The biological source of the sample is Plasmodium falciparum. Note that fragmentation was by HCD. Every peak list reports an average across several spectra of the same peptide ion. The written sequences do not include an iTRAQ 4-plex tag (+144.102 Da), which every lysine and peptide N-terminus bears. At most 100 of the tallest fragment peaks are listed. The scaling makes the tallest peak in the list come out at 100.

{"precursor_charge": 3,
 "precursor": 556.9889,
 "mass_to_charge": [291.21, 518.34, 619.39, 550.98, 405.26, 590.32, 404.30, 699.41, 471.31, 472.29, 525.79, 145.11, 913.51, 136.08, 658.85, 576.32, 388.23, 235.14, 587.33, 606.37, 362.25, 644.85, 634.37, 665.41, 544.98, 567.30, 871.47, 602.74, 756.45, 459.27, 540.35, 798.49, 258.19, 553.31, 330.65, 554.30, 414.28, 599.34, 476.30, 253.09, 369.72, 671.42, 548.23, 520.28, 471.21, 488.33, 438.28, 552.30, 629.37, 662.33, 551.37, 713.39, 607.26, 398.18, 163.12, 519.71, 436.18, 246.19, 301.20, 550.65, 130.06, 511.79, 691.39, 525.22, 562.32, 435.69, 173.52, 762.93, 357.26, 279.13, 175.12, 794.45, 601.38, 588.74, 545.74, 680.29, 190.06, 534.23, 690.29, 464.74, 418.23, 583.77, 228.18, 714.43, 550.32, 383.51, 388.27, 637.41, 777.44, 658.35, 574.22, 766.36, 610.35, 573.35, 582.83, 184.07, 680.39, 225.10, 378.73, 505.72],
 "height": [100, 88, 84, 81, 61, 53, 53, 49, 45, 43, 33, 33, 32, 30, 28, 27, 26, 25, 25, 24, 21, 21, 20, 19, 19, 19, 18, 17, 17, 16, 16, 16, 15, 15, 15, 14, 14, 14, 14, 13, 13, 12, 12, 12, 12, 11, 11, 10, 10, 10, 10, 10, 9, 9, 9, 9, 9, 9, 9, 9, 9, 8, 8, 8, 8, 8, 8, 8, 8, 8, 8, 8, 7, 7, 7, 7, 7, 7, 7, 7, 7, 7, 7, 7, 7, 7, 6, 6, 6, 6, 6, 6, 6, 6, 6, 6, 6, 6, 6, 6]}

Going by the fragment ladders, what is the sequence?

At charge 3+, a precursor m/z of 556.9889 gives a neutral mass of 1667.945 Da.

y series from the C-terminal end, starting value H2O + H+ (19.018):
y1 291.21: +272.19 = K(+144.10)
y2 405.26: +114.05 = N
y3 518.34: +113.08 = L/I
y4 619.39: +101.05 = T
y5 756.45: +137.06 = H
y6 871.47: +115.02 = D
Remainder from the last y ion to MH+: 797.48 = a gap, left open

Reading the b ions from the N-terminus, with a proton (1.007) as the start:
b2 357.26: +356.25 = a gap consistent with L/I + V, after taking off the terminal +144.10
b3 472.29: +115.03 = D
b5 699.41: +227.12 = a gap consistent with A + R, or L/I + N, or Q + V
b6 798.49: +99.08 = V
b7 913.51: +115.02 = D

Sequence with mass gaps: <356.25>D<227.12>VDHTLNK. L stands for leucine or isoleucine, which have the same mass.

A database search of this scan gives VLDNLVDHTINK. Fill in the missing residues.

[iTRAQ4plex]-VL weighs 356.255, for the gap of 356.25.
NL weighs 227.127, for the gap of 227.12.
The whole peptide comes to 1667.945 Da, against 1667.945 measured.

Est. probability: 99%
Annotated peaks:
y1: 291.21
y2: 405.26
y3: 518.34
y4: 619.39
y5: 756.45
y5^2: 378.73
y6: 871.47
y9^2: 599.34
y11^2: 713.39
b2: 357.26
b3: 472.29
b5: 699.41
b6: 798.49
b7: 913.51
b8^2: 525.79
b9^2: 576.32
y2-NH3: 388.23
y4-H2O: 601.38
y5-H2O^2: 369.72
b9-H2O^2: 567.30
a5: 671.42
precursor-H2O^3: 550.98
int. DH-CO: 225.10
int. DH: 253.09
tag ion: 145.11